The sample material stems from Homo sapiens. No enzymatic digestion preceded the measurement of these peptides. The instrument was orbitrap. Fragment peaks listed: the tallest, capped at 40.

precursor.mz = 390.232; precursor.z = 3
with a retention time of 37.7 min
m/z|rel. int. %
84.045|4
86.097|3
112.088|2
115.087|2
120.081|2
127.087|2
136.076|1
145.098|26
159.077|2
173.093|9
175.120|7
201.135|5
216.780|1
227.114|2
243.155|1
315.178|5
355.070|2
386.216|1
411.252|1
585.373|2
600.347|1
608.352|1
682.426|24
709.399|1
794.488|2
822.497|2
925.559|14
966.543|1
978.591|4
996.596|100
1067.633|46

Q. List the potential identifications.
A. TAASRPPVTLR, probability 0.99

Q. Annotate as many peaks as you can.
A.
* 996.596 = y9
* 1067.633 = y10
* 145.098 = a2
* 682.426 = y6
* 925.559 = y8
* 173.093 = b2
* 175.120 = y1
* 315.178 = ASR internal
* 978.591 = y9-H2O
* 86.097 = Imm-L/I
* 585.373 = y5
* 159.077 = AS internal
* 112.088 = Imm-R-NH3
* 386.216 = AASR internal
* 411.252 = y7-NH3++

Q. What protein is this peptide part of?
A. Poly(rC)-binding protein 1 (PCBP1, Q15365), residues 91 to 101 (other genes whose proteins hold it: 1).

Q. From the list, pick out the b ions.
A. b2.